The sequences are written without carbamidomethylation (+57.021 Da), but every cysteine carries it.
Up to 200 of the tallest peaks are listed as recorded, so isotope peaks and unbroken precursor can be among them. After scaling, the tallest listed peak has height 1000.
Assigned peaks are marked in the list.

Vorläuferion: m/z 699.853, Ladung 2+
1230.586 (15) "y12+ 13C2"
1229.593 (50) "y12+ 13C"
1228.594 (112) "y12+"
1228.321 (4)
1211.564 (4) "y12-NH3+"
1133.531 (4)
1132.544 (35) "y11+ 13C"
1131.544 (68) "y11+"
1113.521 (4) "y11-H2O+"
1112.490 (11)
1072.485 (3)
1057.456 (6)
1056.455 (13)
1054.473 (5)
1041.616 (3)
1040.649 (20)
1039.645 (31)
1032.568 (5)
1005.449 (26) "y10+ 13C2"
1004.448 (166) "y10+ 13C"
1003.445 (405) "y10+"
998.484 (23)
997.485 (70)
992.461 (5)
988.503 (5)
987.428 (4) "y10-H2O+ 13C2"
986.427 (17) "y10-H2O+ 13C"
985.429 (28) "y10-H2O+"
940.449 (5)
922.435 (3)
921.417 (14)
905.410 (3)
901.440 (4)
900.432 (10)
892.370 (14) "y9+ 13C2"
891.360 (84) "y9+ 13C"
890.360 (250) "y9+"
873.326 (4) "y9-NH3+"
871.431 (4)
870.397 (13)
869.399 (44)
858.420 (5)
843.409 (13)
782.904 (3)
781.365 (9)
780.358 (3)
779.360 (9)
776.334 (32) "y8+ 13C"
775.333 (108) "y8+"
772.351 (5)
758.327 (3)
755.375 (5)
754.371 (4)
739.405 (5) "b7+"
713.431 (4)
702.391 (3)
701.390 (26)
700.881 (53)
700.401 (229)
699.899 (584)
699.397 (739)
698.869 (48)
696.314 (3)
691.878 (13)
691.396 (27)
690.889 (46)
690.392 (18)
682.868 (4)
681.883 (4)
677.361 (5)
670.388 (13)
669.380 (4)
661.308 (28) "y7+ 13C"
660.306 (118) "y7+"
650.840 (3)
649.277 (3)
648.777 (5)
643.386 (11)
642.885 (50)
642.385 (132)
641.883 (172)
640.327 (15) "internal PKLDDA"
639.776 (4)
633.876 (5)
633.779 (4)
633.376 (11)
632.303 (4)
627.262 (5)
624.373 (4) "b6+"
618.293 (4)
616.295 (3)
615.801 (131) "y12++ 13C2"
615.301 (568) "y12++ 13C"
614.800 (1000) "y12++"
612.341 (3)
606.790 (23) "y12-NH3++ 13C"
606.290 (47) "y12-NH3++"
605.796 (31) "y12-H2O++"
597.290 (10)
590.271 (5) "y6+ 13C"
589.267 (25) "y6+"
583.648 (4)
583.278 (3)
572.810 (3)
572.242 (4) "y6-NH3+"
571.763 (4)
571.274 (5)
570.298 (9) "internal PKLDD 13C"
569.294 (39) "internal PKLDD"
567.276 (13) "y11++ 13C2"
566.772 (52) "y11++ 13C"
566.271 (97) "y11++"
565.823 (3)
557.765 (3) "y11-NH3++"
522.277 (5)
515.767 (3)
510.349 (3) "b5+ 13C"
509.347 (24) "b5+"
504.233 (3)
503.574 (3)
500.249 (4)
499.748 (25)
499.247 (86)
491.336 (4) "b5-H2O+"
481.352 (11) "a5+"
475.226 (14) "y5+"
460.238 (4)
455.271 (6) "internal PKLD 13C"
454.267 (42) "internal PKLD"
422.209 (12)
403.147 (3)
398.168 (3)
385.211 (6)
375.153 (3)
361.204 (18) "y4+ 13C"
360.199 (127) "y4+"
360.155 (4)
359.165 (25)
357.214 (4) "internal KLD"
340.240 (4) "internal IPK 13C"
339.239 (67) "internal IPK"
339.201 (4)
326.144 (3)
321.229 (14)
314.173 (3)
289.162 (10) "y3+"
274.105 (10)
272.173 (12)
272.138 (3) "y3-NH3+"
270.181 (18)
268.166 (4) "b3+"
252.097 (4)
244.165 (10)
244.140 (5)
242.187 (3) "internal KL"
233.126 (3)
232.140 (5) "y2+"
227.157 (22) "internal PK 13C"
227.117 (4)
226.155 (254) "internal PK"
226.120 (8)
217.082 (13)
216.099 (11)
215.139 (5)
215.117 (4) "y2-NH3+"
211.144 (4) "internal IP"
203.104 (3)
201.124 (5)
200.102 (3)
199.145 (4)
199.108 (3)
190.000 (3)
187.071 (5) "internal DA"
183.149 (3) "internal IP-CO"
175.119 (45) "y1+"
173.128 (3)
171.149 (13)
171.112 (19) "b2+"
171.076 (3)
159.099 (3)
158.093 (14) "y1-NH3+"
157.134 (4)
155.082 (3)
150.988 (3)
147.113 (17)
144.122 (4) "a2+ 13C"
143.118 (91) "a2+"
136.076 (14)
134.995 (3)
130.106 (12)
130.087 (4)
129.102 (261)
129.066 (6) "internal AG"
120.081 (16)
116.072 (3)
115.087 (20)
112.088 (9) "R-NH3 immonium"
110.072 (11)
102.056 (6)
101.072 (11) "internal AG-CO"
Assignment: GIPKLDDANDAGGR
Match probability: 0.99
PTMs: none; Chemical formula: C57H95N19O22; Protein's organism: Homo sapiens; Observed mass: 1397.691 Da

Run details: The sample is from Homo sapiens. Sample conditions: strain: HCC1937; material: cells; extract: HLA class I bound peptides (immunoprecipitation); method: Q Exactive. Fragmentation: HCD.